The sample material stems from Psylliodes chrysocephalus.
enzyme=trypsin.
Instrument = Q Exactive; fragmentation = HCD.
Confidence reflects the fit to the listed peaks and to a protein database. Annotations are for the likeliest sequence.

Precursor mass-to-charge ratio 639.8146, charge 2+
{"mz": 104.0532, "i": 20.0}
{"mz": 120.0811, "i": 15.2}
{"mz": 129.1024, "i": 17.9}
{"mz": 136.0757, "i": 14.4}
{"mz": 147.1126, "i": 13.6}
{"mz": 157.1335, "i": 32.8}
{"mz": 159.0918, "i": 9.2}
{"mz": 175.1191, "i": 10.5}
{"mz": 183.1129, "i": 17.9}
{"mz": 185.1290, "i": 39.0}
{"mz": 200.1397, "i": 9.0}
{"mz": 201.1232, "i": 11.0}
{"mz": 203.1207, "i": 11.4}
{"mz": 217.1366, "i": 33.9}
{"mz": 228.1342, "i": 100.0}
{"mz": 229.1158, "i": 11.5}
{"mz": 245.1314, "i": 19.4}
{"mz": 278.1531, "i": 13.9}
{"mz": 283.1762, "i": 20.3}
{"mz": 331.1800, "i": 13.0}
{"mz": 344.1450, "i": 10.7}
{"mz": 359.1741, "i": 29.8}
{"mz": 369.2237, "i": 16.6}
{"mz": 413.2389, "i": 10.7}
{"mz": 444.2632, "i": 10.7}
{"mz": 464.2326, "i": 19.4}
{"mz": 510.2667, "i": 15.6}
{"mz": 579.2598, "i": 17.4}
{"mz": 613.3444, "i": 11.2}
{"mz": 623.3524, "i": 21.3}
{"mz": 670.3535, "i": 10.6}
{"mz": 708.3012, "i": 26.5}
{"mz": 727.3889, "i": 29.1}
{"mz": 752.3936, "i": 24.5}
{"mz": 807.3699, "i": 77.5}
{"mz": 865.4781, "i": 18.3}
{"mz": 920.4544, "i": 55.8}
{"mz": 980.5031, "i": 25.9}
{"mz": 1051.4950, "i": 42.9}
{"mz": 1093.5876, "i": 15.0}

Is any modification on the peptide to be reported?
None.

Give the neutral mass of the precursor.
Result 1277.615 Da; calc: (m/z − 1.00728) × 2.

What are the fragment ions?
147.1126 -> y1 +K, 278.1531 -> y2 +M, 464.2326 -> y3 +W, 579.2598 -> y4 +D, 708.3012 -> y5 +E, 807.3699 -> y6 +V, 920.4544 -> y7 +I, 1051.4950 -> y8 +M, 228.1342 -> b3 +AGV, 359.1741 -> b4 +M, 129.1024 -> y1-H2O, 200.1397 -> a3, 331.1800 -> a4, 217.1366 -> int. MI-CO, 245.1314 -> int. MI, 344.1450 -> int. VED, 104.0532 -> imm M, 159.0918 -> imm W

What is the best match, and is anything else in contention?
AGVMIVEDWMK
Match probability: 99%

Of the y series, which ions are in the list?
y1, y2, y3, y4, y5, y6, y7 and y8.